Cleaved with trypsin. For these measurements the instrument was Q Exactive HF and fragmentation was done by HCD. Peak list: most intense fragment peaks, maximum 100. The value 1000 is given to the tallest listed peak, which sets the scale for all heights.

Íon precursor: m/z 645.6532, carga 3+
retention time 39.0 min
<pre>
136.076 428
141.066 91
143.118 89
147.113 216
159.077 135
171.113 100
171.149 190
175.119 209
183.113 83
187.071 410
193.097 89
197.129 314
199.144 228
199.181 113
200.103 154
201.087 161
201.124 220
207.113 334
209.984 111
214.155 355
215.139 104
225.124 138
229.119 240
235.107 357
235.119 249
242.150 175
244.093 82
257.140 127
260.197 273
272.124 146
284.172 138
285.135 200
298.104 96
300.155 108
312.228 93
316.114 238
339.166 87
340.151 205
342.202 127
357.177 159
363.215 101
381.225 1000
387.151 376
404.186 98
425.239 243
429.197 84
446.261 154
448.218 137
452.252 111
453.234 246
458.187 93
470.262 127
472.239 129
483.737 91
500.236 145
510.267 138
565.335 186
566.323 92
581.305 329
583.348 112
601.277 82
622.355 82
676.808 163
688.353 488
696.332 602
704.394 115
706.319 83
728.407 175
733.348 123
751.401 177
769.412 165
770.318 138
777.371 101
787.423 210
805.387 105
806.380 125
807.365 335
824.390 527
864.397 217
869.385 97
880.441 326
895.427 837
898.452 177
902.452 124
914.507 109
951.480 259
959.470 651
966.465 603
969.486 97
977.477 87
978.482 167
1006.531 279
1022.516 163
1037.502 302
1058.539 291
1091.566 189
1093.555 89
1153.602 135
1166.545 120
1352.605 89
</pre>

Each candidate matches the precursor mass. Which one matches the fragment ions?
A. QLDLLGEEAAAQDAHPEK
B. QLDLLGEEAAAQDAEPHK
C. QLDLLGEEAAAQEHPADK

The answer is B. Ion matches (b and y): 21 for A, 23 for B and 19 for C.

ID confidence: 0.99
Peak annotations: 381.225 y3+ | 895.427 y8+ | 966.465 y9+ | 696.332 y6+ | 824.390 y7+ | 187.071 internal GE | 387.151 internal GEEA | 214.155 a2+ | 807.365 y7-NH3+ | 581.305 y5+ | 880.441 b8-H2O+ | 1037.502 y10+ | 951.480 b9-H2O+ | 235.119 internal PH | 453.234 b4-NH3+ | 229.119 internal LD | 316.114 internal GEE | 201.124 internal LD-CO | 147.113 y1+ | 340.151 b3-NH3+ | 565.335 b5-H2O+ | 751.401 b7-H2O+ | 898.452 b8+ | 242.150 b2+ | 769.412 b7+ | 1022.516 b10-H2O+ | 676.808 y13++ | 201.087 internal EA | 357.177 b3+ | 200.103 internal AQ | 272.124 internal EAA | 284.172 y2+ | 510.267 y4+ | 225.124 b2-NH3+ | 448.218 y8++ | 159.077 internal GE-CO | 470.262 b4+ | 342.202 internal LDL | 806.380 y7-H2O+ | 733.348 y14++ | 1166.545 y11+ | 583.348 b5+ | 452.252 b4-H2O+ | 300.155 internal LGE | 363.215 y3-H2O+ | 171.113 internal LG | 404.186 y7-NH3++ | 969.486 b9+ | 298.104 internal GEE-H2O | 566.323 b5-NH3+ | 483.737 y9++ | 1093.555 b11-H2O+ | 143.118 internal LG-CO | 1352.605 y13+ | 339.166 b3-H2O+ | 429.197 internal LGEE | 622.355 b6-H2O+ | 244.093 internal QD